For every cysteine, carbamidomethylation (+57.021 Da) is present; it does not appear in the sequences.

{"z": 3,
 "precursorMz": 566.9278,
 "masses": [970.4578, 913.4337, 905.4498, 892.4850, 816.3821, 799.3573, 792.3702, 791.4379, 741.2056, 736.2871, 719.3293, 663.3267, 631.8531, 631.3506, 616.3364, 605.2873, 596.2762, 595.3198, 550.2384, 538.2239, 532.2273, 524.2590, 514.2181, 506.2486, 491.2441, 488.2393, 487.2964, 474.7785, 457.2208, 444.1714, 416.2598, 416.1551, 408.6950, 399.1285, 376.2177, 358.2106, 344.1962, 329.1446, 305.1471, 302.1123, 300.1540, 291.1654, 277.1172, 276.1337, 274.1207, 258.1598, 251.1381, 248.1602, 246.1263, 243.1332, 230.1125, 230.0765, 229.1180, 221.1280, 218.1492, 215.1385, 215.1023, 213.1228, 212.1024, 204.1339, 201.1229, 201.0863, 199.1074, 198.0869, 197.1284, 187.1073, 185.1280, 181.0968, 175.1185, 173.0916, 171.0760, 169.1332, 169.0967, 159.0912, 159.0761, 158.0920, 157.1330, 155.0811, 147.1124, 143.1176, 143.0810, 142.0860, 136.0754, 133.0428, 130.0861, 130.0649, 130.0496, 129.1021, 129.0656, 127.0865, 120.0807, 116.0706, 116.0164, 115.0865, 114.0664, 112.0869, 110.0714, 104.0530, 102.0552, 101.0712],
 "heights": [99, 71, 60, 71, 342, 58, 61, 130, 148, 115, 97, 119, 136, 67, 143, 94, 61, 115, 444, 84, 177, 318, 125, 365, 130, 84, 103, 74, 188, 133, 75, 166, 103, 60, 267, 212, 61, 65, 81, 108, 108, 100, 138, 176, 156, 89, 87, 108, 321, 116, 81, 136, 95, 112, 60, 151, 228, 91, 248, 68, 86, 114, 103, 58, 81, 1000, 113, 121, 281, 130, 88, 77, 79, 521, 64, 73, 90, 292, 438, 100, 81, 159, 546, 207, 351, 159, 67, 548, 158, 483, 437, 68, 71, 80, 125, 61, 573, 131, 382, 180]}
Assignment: DVNDWVGPPNNN[Deamidated]GATK
ID confidence: 0.99
PTMs: deamidation on N12; Chemical formula: C72H107N21O27; Share of listed intensity explained: 36%; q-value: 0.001; Measured neutral mass: 1697.762 Da
Marked peaks: [(116.0706, "y2-17(2+)"), (129.1021, "y1-18"), (130.0861, "y1-17"), (147.1124, "y1"), (159.0912, "immonium W"), (187.1073, "a2"), (212.1024, "int(GAT-18)"), (215.1023, "b2"), (230.1125, "int(GAT)"), (246.1263, "y5(2+)"), (248.1602, "y2"), (329.1446, "b3"), (358.2106, "y4-18"), (376.2177, "y4"), (408.6950, "y8(2+)"), (416.1551, "int(NDW)"), (444.1714, "b4"), (457.2208, "y9(2+)"), (491.2441, "y5"), (538.2239, "int(PPNNN[Deamidated])"), (605.2873, "y6"), (719.3293, "y7"), (792.3702, "y15(2+)"), (799.3573, "y8-17"), (816.3821, "y8"), (913.4337, "y9"), (970.4578, "y10")]

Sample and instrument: The material is from Rattus norvegicus. Experimental condition: method: nanoLC-MS/MS, data-dependent acquisition, label-free. Proteins were proteolysed with trypsin.